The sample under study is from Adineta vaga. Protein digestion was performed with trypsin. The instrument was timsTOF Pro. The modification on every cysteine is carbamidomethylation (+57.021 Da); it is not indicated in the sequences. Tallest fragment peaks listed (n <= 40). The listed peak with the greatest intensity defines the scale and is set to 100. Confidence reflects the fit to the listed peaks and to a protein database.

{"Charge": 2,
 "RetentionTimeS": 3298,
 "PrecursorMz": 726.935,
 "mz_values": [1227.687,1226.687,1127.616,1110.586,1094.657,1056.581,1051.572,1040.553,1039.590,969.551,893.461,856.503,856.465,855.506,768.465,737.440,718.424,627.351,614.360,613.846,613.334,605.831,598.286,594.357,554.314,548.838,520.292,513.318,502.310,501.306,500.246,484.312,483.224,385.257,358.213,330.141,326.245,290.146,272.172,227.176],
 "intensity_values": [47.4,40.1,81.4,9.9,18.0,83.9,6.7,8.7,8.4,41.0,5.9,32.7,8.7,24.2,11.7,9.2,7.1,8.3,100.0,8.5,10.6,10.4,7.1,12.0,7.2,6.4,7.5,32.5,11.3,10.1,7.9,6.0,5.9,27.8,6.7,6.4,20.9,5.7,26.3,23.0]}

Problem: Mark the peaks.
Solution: 614.36 y5, 1056.58 y9, 1127.62 y10, 1227.69 y11+i, 969.55 y8, 1226.69 y11, 513.32 y4, 385.26 y3, 272.17 y2, 855.51 y7, 227.18 b2, 326.25 b3, 1110.59 y10-NH3, 613.85 y11^2, 718.42 parent-NH3^2, 1051.57 b10-NH3, 330.14 int. SNQ, 484.31 b5

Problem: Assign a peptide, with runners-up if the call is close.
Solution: LIVASNQLTQLPR
Estimated confidence: very high
Lower-ranked matches: n/a

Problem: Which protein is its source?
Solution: Leucine-rich repeat protein soc-2 homolog (EDS130_LOCUS14594, A0A814GE47, Adineta ricciae), residues 410 to 422 (shared; other genes: 6).

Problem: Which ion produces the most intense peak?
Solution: The peak at m/z 614.360 is y5: the last 5 residues (TQLPR), charge 1+.

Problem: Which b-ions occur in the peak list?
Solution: b2, b3 and b5.